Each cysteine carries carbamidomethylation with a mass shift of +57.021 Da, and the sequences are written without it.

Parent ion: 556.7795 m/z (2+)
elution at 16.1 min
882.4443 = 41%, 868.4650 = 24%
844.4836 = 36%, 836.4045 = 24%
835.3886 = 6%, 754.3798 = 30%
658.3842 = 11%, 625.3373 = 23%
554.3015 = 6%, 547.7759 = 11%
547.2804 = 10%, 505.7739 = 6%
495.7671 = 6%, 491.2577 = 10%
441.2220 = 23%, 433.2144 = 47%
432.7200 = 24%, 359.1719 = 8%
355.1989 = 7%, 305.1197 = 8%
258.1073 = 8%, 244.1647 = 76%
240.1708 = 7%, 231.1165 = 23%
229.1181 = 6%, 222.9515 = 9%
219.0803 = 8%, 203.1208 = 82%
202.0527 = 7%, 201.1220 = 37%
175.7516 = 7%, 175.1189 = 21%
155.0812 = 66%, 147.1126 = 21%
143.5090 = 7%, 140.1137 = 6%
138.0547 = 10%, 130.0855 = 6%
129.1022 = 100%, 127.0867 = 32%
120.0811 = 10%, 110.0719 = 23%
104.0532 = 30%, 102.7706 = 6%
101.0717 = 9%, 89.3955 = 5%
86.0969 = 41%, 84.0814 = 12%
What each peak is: y1 +R 175.1189, y3 +HE 441.2220, y4 +L 554.3015, y5 +A 625.3373, y6 +E 754.3798, y7 +Q 882.4443, y8²⁺ +V 491.2577, b2 +MV 231.1165, b3 +Q 359.1719, y7-H2O²⁺ 432.7200, y7-NH3²⁺ 433.2144, a2 203.1208, parent-H2O²⁺ 547.7759, int QE 258.1073, imm L/I 86.0969, imm Q 101.0717, imm M 104.0532, imm H 110.0719
Rank 1: MVQEALHER [0.99]
Molecular formula: C46H77N15O15S
Error: +0.0 ppm
Intensity explained: 44%
Protein's organism: Psylliodes chrysocephalus
Neutral mass: 1111.544 Da

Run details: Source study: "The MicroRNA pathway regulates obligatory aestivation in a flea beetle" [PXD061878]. Organism(s): Psylliodes chrysocephalus. Experimental condition: material: whole body, adult females (pool of 4). The digest was prepared with trypsin. For these measurements the instrument was Q Exactive and fragmentation was done by HCD.